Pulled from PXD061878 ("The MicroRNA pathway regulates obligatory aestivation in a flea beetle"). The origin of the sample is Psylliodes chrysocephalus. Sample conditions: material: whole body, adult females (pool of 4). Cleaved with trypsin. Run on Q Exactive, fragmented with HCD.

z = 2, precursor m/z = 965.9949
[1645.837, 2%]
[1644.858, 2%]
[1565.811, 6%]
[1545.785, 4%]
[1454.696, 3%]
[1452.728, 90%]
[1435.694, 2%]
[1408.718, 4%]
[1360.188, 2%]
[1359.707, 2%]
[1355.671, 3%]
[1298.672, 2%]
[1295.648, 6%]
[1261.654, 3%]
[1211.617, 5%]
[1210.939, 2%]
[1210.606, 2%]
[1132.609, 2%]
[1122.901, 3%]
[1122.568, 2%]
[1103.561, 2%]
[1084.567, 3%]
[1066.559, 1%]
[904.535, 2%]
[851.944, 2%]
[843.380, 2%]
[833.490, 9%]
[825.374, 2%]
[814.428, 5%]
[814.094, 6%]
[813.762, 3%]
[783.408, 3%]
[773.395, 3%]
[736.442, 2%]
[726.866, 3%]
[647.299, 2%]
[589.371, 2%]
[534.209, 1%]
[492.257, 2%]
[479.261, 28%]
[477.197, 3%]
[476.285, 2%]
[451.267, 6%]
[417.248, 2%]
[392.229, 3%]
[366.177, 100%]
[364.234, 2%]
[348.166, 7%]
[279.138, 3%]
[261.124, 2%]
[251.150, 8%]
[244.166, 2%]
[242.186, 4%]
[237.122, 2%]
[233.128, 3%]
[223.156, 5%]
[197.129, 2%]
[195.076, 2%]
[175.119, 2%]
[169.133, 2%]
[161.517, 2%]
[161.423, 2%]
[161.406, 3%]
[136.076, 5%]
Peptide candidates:
1. DIHIPGSPFQFTVGPYR | 99%
Mods: none | Mass error: +0.8 ppm | Intensity explained: 71% | Bonds covered: 7 of 16 | Observed mass: 1929.975 Da
Annotation: 175.119 -> y(1)+, 492.257 -> y(4)+, 1211.617 -> y(10)+, 1355.671 -> y(12)+, 1452.728 -> y(13)+, 726.866 -> y(13)++, 1565.811 -> y(14)+, 783.408 -> y(14)++, 851.944 -> y(15)++, 366.177 -> b(3)+, 479.261 -> b(4)+, 1435.694 -> y(13)-NH3+, 348.166 -> b(3)-H2O+, 451.267 -> a(4)+, 223.156 -> int. IH-CO, 233.128 -> int. PY-CO, 251.150 -> int. IH, 261.124 -> int. PY, 364.234 -> int. IHI, 136.076 -> immonium Y